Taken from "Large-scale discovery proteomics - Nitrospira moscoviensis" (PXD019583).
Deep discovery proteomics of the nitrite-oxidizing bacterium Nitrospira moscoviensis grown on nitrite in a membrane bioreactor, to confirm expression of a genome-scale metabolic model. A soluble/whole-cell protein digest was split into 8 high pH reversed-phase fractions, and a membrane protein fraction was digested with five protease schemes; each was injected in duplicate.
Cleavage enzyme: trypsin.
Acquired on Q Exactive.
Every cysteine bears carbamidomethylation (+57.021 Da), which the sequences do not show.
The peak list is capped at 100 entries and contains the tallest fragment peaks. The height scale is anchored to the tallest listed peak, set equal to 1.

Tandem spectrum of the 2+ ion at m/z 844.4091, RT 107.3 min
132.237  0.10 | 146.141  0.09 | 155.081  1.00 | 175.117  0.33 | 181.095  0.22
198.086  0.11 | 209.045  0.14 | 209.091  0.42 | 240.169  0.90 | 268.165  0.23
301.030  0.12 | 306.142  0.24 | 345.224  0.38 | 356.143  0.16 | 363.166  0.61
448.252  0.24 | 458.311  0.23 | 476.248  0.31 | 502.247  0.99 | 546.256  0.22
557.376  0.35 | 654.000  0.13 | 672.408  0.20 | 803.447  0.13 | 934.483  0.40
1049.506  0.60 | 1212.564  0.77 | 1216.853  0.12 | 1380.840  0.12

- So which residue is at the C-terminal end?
  Arginine [R].

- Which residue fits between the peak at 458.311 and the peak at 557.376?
  A gap of 99.065 fits valine (V), residue mass 99.068.

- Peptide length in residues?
  15 amino acid residues.

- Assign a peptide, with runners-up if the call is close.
  [-17.0265]-QPPGLYDMMDVLGLR
Match confidence: firm

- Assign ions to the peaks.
  * 155.08 = PG internal
* 175.12 = y1
* 181.10 = a2
* 209.09 = b2
* 268.17 = PGL internal
* 306.14 = b3
* 345.22 = y3
* 363.17 = b4
* 448.25 = a5
* 458.31 = y4
* 476.25 = b5
* 546.26 = PGLYD internal
* 557.38 = y5
* 672.41 = y6
* 803.45 = y7
* 934.48 = y8
* 1049.51 = y9
* 1212.56 = y10

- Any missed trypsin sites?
  None.

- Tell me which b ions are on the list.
  b2, b3, b4 and b5.

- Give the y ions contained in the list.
  y1, y3, y4, y5, y6, y7, y8, y9 and y10.

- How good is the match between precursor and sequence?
  With a calculated m/z of 844.4128, the error comes to -4.3 ppm.